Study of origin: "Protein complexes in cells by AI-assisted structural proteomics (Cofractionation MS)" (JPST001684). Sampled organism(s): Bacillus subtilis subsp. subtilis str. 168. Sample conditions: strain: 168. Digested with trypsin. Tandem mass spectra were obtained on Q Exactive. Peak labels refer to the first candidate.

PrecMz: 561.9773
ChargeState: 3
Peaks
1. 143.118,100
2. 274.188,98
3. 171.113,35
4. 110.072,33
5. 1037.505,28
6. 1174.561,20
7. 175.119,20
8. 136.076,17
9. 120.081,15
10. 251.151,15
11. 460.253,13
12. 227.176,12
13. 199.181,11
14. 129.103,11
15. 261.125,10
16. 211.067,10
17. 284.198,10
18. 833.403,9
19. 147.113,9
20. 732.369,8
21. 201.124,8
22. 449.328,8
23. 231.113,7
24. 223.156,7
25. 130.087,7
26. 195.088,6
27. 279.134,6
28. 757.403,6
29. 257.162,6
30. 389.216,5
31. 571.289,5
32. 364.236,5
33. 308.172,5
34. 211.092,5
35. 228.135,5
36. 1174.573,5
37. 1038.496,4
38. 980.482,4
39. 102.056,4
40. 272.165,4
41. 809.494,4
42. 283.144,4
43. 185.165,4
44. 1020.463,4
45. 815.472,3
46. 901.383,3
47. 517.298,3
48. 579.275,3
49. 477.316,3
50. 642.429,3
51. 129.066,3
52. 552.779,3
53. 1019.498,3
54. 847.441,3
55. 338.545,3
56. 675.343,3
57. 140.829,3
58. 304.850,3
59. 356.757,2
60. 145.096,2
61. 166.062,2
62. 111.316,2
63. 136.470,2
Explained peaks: y1 at 175.119 | y2 at 274.188 | y3 at 389.216 | y4 at 460.253 | y6 at 675.343 | y7 at 732.369 | y8 at 833.403 | y9 at 980.482 | y10 at 1037.505 | y11 at 1174.561 | y14^2+ at 757.403 | b2 at 171.113 | b3 at 284.198 | y2-NH3 at 257.162 | y10-H2O at 1019.498 | y11-NH3^2+ at 579.275 | a2 at 143.118 | internal HG at 195.088 | internal LL-CO at 199.181 | internal LH-CO at 223.156 | internal LL at 227.176 | internal LH at 251.151 | internal LHG at 308.172 | internal LLH at 364.236 | internal LLLH at 477.316 | H immonium at 110.072 | F immonium at 120.081
Best hit: AVLLLHGFTGNTADVR (secure, 99%)
Formula: C75H122N22O22
Precursor error: -0.2 ppm
Cleavages seen: 12 of 15
Order taken from the database: A1-V2, N11-T12